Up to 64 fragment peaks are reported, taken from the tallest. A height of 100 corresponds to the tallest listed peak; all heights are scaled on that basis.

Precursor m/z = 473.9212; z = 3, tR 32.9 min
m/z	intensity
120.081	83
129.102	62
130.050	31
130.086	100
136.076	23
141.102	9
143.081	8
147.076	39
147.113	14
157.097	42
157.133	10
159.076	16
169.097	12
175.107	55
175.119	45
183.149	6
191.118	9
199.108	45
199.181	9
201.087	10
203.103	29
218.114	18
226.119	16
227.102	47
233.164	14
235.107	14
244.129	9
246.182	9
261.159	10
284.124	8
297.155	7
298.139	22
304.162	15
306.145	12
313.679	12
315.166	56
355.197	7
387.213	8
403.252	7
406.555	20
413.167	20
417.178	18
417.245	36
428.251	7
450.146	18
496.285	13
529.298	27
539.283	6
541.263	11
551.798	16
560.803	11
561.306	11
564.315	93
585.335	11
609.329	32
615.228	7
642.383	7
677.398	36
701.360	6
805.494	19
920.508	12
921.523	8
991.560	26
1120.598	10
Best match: TTPEADKIFLER - near certain
Modified residues: none | Formula: C63H102N16O21 | Monoisotopic mass: 1418.7405 Da | Precursor error: +0.9 ppm | Intensity explained: 47% | Cleavages seen: 9 of 11 | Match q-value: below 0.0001 | Protein match: Glutamate dehydrogenase 1, mitochondrial (Glud1, P26443) | Protein's organism: Mus musculus
Identified fragments:
- F immonium, 120.081
- a2+, 175.107
- y1+, 175.119
- b2+, 203.103
- int. PEA, 298.139
- y2+, 304.162
- int. ADK, 315.166
- y6++, 403.252
- y10+++, 406.555
- int. PEAD, 413.167
- y3+, 417.245
- int. ADKI, 428.251
- y8++, 496.285
- int. PEADK, 541.263
- y9-H2O++, 551.798
- y9++, 560.803
- y9++ isotope, 561.306
- y4+, 564.315
- y10++, 609.329
- y5+, 677.398
- y6+, 805.494
- y8+, 991.560
- y9+, 1120.598

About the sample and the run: The sample derives from Mus musculus. Sample details: material: kidney mitochondrial membranes; genotype: wild type; health: healthy; time: age 4-5 weeks. Digest: trypsin. Instrument and fragmentation method: Q Exactive HF, HCD.